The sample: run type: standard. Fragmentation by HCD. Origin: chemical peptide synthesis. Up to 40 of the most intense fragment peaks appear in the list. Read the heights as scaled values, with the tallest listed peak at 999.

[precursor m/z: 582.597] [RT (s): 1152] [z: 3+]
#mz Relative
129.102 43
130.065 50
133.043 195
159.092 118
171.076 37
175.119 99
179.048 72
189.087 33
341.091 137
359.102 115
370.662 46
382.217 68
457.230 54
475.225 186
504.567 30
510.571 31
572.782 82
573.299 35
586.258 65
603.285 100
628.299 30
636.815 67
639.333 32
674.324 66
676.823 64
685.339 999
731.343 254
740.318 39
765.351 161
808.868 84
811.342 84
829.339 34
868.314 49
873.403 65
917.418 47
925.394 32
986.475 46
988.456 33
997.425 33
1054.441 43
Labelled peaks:
  175.119 y1
  475.225 y4
  603.285 y5
  674.324 y6
  731.343 y7
  917.418 y8
  988.456 y9
  572.782 y10²⁺
  636.815 y11²⁺
  685.339 y12²⁺
  457.230 y12³⁺
  765.351 y13²⁺
  510.571 y13³⁺
  808.868 y14²⁺
  586.258 y5-NH3
  628.299 y11-NH3²⁺
  676.823 y12-NH3²⁺
  359.102 b3-H2O
  740.318 b6-H2O
  370.662 b6-H2O²⁺
  811.342 b7-H2O
  997.425 b8-H2O
  1054.441 b9-H2O
  189.087 a2
  382.217 int PQR
  639.333 int PQRAW
  133.043 immonium C(cam)
  159.092 immonium W
Putative peptide: ESC(+57.02)PQRAWGAQGQDR - very high, 99%
Mods: carbamidomethylation on C3 | Chemical formula: C70H108N26O25S | Share of listed intensity explained: 84% | Bond coverage: 12 of 14 | Observed mass: 1744.769 Da | Residues whose order the peaks leave open: G12-D14